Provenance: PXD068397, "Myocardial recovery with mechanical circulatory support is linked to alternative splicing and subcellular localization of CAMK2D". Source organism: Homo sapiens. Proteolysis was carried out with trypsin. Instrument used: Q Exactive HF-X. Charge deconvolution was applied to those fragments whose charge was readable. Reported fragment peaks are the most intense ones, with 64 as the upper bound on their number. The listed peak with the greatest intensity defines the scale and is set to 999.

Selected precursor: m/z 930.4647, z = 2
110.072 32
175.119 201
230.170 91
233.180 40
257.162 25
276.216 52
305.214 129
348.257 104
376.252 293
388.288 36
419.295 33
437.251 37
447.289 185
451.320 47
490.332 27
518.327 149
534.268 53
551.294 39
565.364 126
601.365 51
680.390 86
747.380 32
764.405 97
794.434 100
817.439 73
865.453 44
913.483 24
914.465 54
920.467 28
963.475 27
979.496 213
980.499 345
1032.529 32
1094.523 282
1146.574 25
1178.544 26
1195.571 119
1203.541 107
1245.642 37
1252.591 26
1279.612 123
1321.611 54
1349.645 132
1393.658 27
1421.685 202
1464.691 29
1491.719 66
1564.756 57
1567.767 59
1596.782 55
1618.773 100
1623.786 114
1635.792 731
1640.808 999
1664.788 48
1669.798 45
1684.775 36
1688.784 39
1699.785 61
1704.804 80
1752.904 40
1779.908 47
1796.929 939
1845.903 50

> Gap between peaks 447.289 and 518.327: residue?
The residue matching the gap of 71.038 is alanine (A), residue mass 71.037.

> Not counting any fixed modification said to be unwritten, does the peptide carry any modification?
Yes: a TMTpro tag on the N-terminus and oxidation on M4.

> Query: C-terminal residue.
Arginine [R].

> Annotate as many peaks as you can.
y1 175.119
y3 437.251
y4 551.294
y6 764.405
y7 865.453
y8 979.496
y9 1094.523
y10 1195.571
b1 376.252
b2 447.289
b3 518.327
y2-NH3 257.162
y4-NH3 534.268
y6-NH3 747.380
y10-NH3 1178.544
y12-CH4SO 1349.645
b4-CH4SO 601.365
b6-CH4SO 817.439
b8-CH4SO 1032.529
b9-CH4SO 1146.574
b10-CH4SO 1245.642
a1 348.257
a2 419.295
a3 490.332
cleaved tag 305.214

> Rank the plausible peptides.
1. [TMTpro]-AAAM[Oxidation]TDNTNVNYVR | 99%

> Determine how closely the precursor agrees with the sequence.
-1.1 ppm, based on a calculated m/z of 930.4657.

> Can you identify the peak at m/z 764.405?
The m/z 764.405 peak is y6, meaning the last 6 residues (NVNYVR), charge 1+.

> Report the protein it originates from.
Carotenoid-cleaving dioxygenase, mitochondrial (BCO2, Q9BYV7), residues 171 to 184.

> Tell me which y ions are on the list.
y1, y3, y4, y6, y7, y8, y9 and y10.